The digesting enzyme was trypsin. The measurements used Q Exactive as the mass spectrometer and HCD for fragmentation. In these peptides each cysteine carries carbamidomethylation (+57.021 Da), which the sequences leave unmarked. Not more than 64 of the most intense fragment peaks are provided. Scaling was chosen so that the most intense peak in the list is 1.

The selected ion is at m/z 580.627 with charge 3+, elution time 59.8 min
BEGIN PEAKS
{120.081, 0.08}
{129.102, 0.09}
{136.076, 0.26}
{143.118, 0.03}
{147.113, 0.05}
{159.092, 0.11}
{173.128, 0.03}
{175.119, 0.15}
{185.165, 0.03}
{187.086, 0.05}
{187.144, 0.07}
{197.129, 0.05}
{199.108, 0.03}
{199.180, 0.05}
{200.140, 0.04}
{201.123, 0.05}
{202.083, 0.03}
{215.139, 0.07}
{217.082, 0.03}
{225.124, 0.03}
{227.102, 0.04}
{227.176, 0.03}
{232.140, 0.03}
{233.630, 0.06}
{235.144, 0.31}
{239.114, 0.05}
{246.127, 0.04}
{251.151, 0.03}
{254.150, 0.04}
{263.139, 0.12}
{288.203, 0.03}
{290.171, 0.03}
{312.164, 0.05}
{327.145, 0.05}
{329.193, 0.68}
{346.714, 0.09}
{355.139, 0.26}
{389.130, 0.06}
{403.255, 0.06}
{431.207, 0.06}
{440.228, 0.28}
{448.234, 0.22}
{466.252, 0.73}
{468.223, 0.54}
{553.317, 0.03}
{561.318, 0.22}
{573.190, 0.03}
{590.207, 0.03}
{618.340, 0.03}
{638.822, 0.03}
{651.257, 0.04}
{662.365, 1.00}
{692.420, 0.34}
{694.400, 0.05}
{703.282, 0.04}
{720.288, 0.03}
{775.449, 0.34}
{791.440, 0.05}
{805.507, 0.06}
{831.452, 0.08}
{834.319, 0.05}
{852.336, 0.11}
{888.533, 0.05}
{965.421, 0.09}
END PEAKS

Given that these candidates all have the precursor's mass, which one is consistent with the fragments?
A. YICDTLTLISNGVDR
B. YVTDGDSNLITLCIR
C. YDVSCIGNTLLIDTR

Chosen: B (YVTDGDSNLITLCIR). Counting the matched b and y ions gives 1 for A, 11 for B and 1 for C.

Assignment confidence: near certain
Assigned peaks: {"y1": 175.119, "y2": 288.203, "y3": 448.234, "y4": 561.318, "y5": 662.365, "y6": 775.449, "y7": 888.533, "b2": 263.139, "b6": 651.257, "b8": 852.336, "b9": 965.421, "y3-NH3": 431.207, "b7-H2O": 720.288, "b8-H2O": 834.319, "a2": 235.144, "int(TDGD)": 389.130, "imm Y": 136.076}